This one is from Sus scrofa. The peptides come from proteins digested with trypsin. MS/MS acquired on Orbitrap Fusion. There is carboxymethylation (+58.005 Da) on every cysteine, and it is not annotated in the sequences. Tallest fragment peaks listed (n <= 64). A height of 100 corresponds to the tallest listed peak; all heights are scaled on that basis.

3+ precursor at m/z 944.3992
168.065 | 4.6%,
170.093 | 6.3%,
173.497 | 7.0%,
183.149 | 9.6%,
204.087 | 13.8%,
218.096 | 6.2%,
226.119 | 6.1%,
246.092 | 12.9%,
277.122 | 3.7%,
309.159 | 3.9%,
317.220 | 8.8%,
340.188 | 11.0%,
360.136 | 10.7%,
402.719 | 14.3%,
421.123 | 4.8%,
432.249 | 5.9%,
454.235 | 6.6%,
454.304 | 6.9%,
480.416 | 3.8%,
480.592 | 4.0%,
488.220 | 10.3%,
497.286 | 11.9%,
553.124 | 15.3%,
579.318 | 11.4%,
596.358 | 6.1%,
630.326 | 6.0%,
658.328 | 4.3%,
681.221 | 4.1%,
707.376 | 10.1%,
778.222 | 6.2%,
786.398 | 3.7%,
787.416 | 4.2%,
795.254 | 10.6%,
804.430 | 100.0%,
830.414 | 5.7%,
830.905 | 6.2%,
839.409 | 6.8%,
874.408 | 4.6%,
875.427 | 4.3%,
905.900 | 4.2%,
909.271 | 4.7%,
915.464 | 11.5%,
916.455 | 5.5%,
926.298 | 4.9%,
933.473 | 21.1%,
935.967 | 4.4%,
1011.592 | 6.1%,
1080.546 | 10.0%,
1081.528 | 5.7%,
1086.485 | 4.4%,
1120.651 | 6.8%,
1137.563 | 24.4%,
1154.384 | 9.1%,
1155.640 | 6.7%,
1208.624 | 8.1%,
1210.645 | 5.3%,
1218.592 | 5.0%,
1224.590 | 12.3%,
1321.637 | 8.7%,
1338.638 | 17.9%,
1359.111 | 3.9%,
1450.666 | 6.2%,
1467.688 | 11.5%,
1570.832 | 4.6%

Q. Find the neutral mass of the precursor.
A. (m/z − 1.00728) × 3 = 2830.176 Da.

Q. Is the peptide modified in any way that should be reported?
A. Yes, namely oxidation on M2 and oxidation on M7.

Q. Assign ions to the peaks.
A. 317.220 -> y3, 432.249 -> y4, 579.318 -> y5, 707.376 -> y7, 804.430 -> y8, 402.719 -> y8 2+, 933.473 -> y9, 1080.546 -> y10, 1137.563 -> y11, 1224.590 -> y12, 1338.638 -> y13, 1467.688 -> y14, 839.409 -> y16 2+, 926.298 -> b7, 1154.384 -> b10, 915.464 -> y9-H2O, 916.455 -> y9-NH3, 1450.666 -> y14-NH3, 830.414 -> y16-H2O 2+, 830.905 -> y16-NH3 2+, 226.119 -> int(PGA), 277.122 -> int(FE), 340.188 -> int(PLE), 454.235 -> int(NPLE), 488.220 -> int(PGAFD)

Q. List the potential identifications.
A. NM[Oxidation]NCIEM[Oxidation]GGNPLENSGFEPGAFDGLK
Confidence in the match: near certain

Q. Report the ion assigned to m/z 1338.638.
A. That peak, m/z 1338.638, is y13: the last 13 residues (NSGFEPGAFDGLK), charge 1+.

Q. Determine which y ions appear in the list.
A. y3, y4, y5, y7, y8, y9, y10, y11, y12, y13, y14 and y16.

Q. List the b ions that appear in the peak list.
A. b7 and b10.